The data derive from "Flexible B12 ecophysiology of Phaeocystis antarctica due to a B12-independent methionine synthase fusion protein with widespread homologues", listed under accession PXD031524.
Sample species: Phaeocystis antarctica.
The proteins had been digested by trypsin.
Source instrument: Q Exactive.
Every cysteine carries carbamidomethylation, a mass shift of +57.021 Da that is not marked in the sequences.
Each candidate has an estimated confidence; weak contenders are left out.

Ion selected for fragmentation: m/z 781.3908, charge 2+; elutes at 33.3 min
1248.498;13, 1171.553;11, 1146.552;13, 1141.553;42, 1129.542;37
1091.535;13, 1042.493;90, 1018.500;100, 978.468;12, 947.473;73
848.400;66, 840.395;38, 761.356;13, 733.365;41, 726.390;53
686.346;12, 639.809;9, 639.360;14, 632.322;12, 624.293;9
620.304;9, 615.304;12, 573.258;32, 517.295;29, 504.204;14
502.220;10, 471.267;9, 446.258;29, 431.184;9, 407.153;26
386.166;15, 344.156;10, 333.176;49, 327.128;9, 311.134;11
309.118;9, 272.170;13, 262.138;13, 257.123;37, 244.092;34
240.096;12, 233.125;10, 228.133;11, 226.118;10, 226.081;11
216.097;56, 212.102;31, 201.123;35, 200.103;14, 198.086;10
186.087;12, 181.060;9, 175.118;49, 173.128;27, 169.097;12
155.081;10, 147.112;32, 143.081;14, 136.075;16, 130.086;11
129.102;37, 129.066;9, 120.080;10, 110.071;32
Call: LSSQQAVDTDAIADK
Reliability: confident, 99%
PTMs: none
Chemical formula: C64H108N18O27
Monoisotopic mass: 1560.7631 Da
Mass error: +2.5 ppm
Intensity explained: 42%
Bonds covered: 12 of 14
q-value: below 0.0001
Residues whose order the peaks leave open: L1-S2, S3-Q4
Peak labels: 147.112 (y1); 262.138 (y2); 333.176 (y3); 446.258 (y4); 517.295 (y5); 632.322 (y6); 733.365 (y7); 848.400 (y8); 947.473 (y9); 1018.500 (y10); 1146.552 (y11); 201.123 (b2); 615.304 (b6); 129.102 (y1-H2O); 130.086 (y1-NH3); 1129.542 (y11-NH3); 173.128 (a2); 344.156 (int SQQ); 431.184 (int SSQQ)